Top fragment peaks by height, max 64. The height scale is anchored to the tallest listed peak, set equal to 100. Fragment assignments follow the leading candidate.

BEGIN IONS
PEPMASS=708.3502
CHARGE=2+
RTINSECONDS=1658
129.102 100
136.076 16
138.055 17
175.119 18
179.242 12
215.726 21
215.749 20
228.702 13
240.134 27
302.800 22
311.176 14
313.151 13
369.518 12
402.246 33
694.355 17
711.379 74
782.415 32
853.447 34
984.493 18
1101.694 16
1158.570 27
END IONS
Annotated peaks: 175.119 -> y1+ +R | 402.246 -> y3+ +NL | 711.379 -> y6+ +PPD | 782.415 -> y7+ +A | 853.447 -> y8+ +A | 984.493 -> y9+ +M | 694.355 -> y6-NH3+ | 240.134 -> b2-H2O+
Putative IDs:
* EKSSMAAPPDNLR (prob. 99%)
Chemical formula: C58H98N18O21S; Theoretical neutral mass: 1414.6875 Da; Mass error: -1.1 ppm; Intensity explained: 46%; Bond coverage: 6 of 12; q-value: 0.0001; Precursor neutral mass: 1414.686 Da; Peptide ends: one end was not made by the enzyme

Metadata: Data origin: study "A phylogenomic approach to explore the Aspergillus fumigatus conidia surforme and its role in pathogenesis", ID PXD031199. Sample details: material: conidial surface peptides (trypsin shaving); medium: potato dextrose agar. The peptides result from digestion with trypsin. The mass spectrometer was Q Exactive HF.